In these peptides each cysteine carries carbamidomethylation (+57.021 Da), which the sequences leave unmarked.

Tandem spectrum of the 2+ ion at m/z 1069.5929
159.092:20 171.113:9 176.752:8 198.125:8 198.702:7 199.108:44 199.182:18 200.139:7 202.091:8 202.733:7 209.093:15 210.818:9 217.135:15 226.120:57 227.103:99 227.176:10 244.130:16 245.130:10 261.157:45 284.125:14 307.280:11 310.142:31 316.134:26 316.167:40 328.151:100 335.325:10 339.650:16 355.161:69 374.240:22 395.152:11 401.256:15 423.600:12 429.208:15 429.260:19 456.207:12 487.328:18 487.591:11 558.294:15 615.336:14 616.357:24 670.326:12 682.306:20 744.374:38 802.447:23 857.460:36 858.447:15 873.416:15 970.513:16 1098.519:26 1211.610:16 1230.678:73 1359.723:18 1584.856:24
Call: ILPETPQEPFALWEILNK
Match confidence: 99%
Other contenders: none
PTMs: none
Elemental formula: C102H156N22O28
Theoretical neutral mass: 2137.1459 Da
Precursor mass error: +11.8 ppm
Protein match: Collagen alpha-1(XIV) chain (COL14A1, A0A286XTG1)
Residues: 1295-1312
Species: Cavia porcellus
Peaks accounted for: 159.092 immonium W | 199.182 a_2 | 227.176 b_2 | 244.130 y_2-NH3 | 261.157 y_2 | 310.142 int. PET-H2O | 316.167 int. PFA | 328.151 int. PET | 355.161 int. PQE | 374.240 y_3 | 456.207 int. ETPQ | 487.328 y_4 | 616.357 y_5 | 682.306 int. PETPQE | 744.374 int. PFALWE | 802.447 y_6 | 1230.678 y_10 | 1359.723 y_11 | 1584.856 y_13

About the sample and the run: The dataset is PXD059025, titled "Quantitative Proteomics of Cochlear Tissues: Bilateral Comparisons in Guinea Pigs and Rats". The study covers Rattus norvegicus and Cavia porcellus. The proteins underwent trypsin digestion. Fragmentation: HCD; instrument: Q Exactive.